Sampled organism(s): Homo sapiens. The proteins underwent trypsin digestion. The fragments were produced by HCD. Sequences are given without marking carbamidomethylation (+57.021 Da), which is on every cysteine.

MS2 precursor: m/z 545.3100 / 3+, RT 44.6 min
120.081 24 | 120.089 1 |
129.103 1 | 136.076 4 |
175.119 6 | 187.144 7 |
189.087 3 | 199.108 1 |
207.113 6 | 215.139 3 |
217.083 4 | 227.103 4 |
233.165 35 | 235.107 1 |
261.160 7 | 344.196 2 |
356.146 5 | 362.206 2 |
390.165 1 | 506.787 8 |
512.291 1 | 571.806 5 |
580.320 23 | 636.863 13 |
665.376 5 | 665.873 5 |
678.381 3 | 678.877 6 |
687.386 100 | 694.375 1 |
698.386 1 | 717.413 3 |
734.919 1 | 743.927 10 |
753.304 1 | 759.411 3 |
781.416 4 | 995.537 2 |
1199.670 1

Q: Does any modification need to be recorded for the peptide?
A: None to report.

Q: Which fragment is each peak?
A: 175.119 = y1, 512.291 = y4, 506.787 = y9^2, 580.320 = y10^2, 636.863 = y11^2, 687.386 = y12^2, 743.927 = y13^2, 261.160 = b2, 362.206 = b3, 995.537 = y9-NH3, 571.806 = y10-NH3^2, 678.381 = y12-H2O^2, 678.877 = y12-NH3^2, 734.919 = y13-H2O^2, 344.196 = b3-H2O, 233.165 = a2, 187.144 = internal IT-CO, 215.139 = internal IT, 120.081 = immonium F

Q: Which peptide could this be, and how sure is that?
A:
1. FITIFGTRSVSHLR, 0.99

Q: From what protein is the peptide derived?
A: Annexin A5 (ANXA5, P08758), residues 194 to 207.

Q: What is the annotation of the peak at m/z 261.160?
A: What appears at m/z 261.160 is b2, namely the first 2 residues (FI), charge 1+.